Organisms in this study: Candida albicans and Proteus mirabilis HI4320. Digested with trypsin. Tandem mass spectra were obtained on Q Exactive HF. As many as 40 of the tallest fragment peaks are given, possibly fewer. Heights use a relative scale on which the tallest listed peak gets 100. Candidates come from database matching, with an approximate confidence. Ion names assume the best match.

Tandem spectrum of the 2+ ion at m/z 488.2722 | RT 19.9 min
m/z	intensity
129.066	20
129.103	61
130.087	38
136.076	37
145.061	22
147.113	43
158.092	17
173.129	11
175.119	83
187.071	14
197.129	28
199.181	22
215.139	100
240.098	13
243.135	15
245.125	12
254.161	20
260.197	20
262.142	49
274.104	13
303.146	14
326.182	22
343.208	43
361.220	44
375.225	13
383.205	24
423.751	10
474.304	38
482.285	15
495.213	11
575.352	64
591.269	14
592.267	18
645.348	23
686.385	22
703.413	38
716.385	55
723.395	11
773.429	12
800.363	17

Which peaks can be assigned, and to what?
{"136.076": "Y immonium", "158.092": "y1-17", "175.119": "y1", "215.139": "a2", "243.135": "b2", "326.182": "y3-17", "343.208": "y3", "423.751": "y7^2+", "482.285": "y4-17", "645.348": "y5-17", "716.385": "y6-17"}

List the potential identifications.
{"EIAYRPAR": "98%"}
Further peaks fit a co-eluting peptide: SGEQTIVSR, charge 2, m/z 488.76; its peaks: b2 145.061, b3 274.104, y3 361.220, y4 474.304, y5 575.352, y6 703.413